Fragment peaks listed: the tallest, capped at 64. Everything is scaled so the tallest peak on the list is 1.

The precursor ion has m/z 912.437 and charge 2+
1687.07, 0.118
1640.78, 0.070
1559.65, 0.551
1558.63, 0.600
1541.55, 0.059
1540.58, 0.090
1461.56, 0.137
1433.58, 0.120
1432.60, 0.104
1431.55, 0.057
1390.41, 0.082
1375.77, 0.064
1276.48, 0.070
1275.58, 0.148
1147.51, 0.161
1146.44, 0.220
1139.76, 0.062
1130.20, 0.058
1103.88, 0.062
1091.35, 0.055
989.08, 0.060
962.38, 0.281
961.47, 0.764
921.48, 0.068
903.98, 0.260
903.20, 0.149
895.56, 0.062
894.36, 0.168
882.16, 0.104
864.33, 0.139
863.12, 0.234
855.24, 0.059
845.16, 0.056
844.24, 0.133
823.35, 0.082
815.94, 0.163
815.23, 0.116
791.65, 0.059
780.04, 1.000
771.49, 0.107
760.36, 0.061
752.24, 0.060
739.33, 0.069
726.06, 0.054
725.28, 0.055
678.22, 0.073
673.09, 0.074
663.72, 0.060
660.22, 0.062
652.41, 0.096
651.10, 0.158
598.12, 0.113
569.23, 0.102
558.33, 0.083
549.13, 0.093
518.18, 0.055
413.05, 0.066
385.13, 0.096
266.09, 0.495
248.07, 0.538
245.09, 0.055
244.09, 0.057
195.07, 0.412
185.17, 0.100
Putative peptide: HGAPGEEGQPSHAALAER[Label:13C(6)15N(4)]
Conf.: 99%
Alternatives: nothing close
PTMs: a heavy SILAC label on R18
Monoisotopic mass: 1822.8586 Da
Explained intensity: 67%
Source protein: Speckle targeted PIP5K1A-regulated poly(A) polymerase (TUT1, Q9H6E5)
Protein positions: 721-738
Taxon: Homo sapiens
Measured neutral mass: 1822.859 Da
Order not shown by the fragments: G5-E6, G8-Q9, P10-A13, A16-E17
Annotation: 185.17: y1, 195.07: b2, 248.07: b3-H2O, 266.09: b3, 385.13: y3, 549.13: b6, 569.23: y5, 660.22: b7-H2O, 663.72: b14²⁺, 678.22: b7, 760.36: y7-NH3, 780.04: y15²⁺, 815.23: y16²⁺, 844.24: y17²⁺, 863.12: b9, 903.20: p-H2O²⁺, 961.47: y9, 962.38: y9 isotope, 1146.44: y11, 1147.51: y11 isotope, 1275.58: y12, 1276.48: y12 isotope, 1461.56: y14, 1540.58: y15-H2O, 1558.63: y15, 1559.65: y15 isotope

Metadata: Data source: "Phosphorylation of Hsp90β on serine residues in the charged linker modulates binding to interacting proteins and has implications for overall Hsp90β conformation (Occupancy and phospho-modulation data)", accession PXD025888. Material from Homo sapiens was analysed. Note that the instrument was Orbitrap Fusion. Low-resolution MS/MS; allow 0.5 m/z on fragment masses.